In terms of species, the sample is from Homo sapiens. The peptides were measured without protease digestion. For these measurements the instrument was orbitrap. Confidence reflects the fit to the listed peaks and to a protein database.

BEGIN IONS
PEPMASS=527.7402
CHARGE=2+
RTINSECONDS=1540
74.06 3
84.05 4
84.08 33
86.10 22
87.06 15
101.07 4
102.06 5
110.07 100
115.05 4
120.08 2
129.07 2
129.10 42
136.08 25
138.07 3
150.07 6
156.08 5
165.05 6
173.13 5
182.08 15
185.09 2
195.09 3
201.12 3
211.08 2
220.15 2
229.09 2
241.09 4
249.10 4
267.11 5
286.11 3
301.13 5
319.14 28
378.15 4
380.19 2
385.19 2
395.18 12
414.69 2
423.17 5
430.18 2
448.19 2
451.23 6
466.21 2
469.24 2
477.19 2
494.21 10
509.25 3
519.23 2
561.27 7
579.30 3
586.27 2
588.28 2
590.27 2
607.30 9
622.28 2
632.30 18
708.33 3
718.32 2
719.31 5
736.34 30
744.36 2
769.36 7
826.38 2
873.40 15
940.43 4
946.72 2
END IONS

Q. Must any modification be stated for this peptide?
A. No.

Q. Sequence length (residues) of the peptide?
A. Residue count: 10.

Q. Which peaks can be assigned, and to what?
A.
y1 +Y 182.08
y2 +H 319.14
y3 +E 448.19
y4 +L 561.27
y5 +A 632.30
y6 +H 769.36
y6(2+) 385.19
y7 +G 826.38
y8 +N 940.43
b2 +GG 115.05
b3 +N 229.09
b4 +G 286.11
b5 +H 423.17
b6 +A 494.21
b7 +L 607.30
b8 +E 736.34
b9 +H 873.40
y2-H2O 301.13
y3-H2O 430.18
b3-H2O 211.08
b6-NH3 477.19
b7-NH3 590.27
b8-H2O 718.32
b8-NH3 719.31
a2 87.06
a5 395.18
a6 466.21
a7 579.30
precursor-NH3(2+) 519.23
int GH 195.09
int EH-H2O 249.10
int EH 267.11
int LEH 380.19
int HALE 451.23
immonium E-H2O 84.05
immonium L/I 86.10
immonium E 102.06
immonium H 110.07
immonium Y 136.08

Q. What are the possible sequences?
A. GGNGHALEHY [99%]

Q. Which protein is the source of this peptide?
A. Ubiquitin carboxyl-terminal hydrolase 13 (USP13, Q92995), residues 240 to 249.

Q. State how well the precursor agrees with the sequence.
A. Using the theoretical m/z of 527.7387, one obtains an error of +2.9 ppm.

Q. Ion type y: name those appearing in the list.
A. y1, y2, y3, y4, y5, y6, y7 and y8.

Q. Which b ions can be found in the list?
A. b2, b3, b4, b5, b6, b7, b8 and b9.